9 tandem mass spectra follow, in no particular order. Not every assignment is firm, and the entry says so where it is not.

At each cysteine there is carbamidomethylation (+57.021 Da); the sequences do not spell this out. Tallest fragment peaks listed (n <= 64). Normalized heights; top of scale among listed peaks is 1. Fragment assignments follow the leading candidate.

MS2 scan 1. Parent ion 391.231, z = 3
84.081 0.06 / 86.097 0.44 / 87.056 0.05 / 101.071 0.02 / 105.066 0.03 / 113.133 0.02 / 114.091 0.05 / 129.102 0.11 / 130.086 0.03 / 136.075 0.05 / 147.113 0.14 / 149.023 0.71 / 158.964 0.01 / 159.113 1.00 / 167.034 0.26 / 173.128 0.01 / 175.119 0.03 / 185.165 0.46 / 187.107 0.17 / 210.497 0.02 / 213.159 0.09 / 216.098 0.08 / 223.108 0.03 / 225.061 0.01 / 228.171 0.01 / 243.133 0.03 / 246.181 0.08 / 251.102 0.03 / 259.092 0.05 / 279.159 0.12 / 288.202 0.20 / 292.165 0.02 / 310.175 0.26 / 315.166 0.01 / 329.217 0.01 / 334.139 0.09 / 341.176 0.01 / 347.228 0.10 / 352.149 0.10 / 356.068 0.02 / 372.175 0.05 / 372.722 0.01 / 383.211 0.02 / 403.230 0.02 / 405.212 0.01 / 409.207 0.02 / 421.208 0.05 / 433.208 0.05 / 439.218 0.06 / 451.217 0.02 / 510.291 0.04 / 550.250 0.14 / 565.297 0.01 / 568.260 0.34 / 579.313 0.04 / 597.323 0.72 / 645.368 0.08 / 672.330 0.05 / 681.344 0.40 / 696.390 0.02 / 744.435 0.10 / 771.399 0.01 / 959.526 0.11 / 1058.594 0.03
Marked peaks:
ion	m/z
immonium K-NH3	84.081
immonium L/I	86.097
immonium N	87.056
immonium Q	101.071
y1+	175.119
a2+	185.165
b2+	213.159
y2+	288.202
int(VSQ)	315.166
y6++	372.722
y3+	403.230
b5-NH3+	510.291
y5+	645.368
y6+	744.435
y8+	959.526
y9+	1058.594
Best match: LVSQVNKDLR
Confidence: near certain, 99%
Modified residues: none | Explained intensity: 23% | Cleavages seen: 7 of 9 | Measured neutral mass: 1170.671 Da

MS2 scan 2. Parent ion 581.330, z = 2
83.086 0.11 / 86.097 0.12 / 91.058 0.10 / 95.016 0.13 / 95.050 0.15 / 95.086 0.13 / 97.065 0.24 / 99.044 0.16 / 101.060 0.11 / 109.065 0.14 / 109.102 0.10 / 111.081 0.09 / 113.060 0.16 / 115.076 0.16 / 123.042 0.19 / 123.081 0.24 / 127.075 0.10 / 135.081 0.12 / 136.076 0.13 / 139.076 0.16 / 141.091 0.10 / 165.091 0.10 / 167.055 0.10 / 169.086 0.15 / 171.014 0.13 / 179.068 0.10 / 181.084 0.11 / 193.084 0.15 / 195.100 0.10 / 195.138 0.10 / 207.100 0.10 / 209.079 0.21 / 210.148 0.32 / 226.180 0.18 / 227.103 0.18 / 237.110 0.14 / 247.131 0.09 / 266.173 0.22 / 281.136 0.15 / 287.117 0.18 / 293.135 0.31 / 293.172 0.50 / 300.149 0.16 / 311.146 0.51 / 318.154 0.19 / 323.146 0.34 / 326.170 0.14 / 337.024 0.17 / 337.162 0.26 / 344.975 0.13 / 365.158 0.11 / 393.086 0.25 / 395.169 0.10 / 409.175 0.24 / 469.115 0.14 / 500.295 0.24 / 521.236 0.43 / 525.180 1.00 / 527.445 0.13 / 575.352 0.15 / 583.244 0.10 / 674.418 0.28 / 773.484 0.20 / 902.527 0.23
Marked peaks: none
Best match: none found
Measured neutral mass: 1160.645 Da

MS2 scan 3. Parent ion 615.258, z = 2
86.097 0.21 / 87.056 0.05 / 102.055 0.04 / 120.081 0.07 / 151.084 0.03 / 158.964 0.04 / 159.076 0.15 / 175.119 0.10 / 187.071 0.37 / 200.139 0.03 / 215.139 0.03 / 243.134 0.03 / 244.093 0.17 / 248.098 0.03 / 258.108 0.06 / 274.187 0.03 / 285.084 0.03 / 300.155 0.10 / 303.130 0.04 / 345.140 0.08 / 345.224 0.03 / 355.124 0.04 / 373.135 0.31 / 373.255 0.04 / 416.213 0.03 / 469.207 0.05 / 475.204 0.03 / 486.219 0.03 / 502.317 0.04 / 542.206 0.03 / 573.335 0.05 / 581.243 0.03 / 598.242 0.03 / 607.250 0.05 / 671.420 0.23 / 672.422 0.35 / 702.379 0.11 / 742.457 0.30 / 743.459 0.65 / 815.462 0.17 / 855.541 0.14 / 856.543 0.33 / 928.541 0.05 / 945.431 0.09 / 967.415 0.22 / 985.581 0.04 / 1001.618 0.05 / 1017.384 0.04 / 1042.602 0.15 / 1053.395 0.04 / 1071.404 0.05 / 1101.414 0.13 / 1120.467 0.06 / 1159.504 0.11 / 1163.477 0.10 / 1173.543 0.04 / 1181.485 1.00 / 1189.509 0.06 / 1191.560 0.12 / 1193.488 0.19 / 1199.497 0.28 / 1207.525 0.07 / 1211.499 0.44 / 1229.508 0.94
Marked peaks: none
Best match: unassigned
Measured neutral mass: 1228.501 Da

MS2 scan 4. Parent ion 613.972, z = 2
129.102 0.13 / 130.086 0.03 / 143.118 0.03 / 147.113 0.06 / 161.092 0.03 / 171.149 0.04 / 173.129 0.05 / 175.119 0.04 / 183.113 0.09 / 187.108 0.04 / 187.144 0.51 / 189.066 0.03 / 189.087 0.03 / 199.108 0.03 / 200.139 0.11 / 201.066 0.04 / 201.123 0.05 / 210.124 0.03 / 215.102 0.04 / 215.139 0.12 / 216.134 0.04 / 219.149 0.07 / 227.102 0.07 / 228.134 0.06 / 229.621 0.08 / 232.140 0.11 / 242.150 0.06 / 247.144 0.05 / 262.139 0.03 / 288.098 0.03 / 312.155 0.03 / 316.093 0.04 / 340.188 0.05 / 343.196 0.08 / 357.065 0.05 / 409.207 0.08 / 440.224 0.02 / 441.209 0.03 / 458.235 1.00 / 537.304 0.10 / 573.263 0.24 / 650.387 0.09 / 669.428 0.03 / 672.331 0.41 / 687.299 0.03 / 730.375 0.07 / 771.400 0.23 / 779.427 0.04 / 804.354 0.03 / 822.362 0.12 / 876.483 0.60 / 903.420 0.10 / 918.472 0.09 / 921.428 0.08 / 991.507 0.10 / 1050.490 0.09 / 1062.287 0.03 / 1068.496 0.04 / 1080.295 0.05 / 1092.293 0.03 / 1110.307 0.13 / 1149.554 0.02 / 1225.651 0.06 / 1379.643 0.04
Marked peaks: none
Best match: no peptide assigned
Measured neutral mass: 1225.929 Da

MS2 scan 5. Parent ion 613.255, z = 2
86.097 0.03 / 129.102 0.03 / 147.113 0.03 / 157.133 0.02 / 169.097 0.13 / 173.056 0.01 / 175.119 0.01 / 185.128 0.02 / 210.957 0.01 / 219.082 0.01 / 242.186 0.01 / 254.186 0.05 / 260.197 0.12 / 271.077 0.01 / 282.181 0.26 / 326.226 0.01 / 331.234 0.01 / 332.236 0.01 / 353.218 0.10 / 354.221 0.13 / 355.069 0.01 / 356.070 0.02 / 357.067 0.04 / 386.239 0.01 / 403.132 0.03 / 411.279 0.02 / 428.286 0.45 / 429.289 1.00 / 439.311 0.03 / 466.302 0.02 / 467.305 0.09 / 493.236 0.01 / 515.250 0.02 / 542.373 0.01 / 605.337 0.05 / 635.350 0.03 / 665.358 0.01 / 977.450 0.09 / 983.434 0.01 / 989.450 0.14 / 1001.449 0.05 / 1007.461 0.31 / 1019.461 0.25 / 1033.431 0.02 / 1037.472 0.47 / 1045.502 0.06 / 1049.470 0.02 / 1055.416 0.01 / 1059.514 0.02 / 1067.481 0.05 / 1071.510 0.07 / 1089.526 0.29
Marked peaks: none
Best match: no confident match
Measured neutral mass: 1224.495 Da

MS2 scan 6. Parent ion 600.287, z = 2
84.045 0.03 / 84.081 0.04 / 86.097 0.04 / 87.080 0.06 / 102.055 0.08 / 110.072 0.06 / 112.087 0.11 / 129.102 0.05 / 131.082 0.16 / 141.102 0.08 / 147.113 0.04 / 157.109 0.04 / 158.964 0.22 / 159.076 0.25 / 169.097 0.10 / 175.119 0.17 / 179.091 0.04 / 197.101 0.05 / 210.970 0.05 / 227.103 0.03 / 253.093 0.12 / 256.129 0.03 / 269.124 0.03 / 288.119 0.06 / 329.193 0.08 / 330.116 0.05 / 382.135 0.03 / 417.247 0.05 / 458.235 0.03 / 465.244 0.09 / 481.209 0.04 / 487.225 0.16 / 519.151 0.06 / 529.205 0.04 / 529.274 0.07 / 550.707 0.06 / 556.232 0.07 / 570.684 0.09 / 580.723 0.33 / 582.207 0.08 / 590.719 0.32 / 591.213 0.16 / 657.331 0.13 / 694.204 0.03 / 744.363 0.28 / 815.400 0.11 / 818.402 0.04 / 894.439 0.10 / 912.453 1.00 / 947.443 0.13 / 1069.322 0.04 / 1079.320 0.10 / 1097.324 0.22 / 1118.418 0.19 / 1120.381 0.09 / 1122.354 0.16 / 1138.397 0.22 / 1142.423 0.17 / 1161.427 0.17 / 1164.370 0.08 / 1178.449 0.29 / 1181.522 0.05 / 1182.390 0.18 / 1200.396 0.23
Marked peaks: none
Best match: not identified
Measured neutral mass: 1198.559 Da

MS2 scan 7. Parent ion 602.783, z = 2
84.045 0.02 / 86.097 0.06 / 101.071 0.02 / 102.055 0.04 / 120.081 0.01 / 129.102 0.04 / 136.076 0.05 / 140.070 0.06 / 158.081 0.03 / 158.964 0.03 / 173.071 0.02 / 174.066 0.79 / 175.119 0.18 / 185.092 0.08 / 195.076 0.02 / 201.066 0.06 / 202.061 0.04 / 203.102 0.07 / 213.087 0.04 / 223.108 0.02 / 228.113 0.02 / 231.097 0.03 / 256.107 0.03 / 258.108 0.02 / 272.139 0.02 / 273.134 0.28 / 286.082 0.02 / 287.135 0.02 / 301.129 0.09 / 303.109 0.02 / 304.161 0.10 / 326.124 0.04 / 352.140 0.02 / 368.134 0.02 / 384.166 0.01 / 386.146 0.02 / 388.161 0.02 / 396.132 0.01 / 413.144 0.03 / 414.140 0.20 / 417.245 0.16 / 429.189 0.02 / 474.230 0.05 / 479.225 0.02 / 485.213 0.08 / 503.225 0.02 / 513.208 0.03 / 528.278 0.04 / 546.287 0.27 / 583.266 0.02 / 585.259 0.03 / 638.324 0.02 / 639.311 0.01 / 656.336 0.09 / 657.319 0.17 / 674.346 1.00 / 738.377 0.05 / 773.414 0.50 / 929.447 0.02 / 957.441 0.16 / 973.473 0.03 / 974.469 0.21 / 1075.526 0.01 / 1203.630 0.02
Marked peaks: none
Best match: none found
Measured neutral mass: 1203.551 Da

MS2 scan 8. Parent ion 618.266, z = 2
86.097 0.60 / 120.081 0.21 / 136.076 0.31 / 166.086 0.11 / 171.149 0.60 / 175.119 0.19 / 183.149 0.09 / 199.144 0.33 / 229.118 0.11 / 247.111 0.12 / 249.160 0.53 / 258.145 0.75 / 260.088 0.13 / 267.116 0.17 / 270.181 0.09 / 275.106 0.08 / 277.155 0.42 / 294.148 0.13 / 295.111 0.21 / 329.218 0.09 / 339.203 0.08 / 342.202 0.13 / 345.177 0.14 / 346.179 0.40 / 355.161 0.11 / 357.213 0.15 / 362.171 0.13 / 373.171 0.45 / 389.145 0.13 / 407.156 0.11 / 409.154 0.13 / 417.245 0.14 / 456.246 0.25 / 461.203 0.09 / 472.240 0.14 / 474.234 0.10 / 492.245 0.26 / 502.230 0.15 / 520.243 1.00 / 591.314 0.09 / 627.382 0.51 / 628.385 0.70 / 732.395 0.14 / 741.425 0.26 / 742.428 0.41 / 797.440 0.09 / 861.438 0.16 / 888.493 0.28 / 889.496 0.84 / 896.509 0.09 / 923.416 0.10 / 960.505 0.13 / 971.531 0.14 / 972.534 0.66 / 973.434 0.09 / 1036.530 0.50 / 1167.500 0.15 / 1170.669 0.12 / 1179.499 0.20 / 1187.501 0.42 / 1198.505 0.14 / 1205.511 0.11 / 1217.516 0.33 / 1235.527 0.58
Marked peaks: none
Best match: unknown
Measured neutral mass: 1234.517 Da

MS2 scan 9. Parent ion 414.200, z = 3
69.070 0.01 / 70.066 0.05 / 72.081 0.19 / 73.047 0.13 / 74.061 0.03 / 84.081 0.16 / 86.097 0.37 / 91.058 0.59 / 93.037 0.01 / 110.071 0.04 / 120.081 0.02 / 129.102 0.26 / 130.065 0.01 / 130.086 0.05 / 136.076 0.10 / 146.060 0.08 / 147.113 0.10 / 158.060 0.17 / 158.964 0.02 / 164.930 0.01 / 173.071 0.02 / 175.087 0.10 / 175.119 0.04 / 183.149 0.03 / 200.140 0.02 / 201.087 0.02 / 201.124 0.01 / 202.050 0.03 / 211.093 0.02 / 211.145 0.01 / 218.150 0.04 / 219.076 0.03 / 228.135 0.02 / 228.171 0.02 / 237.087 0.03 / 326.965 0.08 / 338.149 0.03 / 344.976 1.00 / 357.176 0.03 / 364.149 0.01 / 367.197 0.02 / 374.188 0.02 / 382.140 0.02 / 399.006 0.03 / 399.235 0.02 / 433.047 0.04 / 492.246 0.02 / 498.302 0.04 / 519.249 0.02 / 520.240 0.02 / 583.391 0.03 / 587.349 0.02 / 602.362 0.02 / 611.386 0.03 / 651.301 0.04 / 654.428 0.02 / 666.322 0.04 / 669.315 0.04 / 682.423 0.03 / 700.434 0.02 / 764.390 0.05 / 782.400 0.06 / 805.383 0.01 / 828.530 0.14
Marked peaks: none
Best match: no reliable match
Measured neutral mass: 1239.578 Da

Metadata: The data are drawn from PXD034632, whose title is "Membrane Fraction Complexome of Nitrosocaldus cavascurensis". The sample originates from Candidatus Nitrosocaldus cavascurensis. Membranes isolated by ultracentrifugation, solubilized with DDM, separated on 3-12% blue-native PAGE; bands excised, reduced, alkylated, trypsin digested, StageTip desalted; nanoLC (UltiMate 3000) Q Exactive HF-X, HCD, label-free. Digestion of the proteins employed trypsin. Charge deconvolution was applied to those fragments whose charge was readable.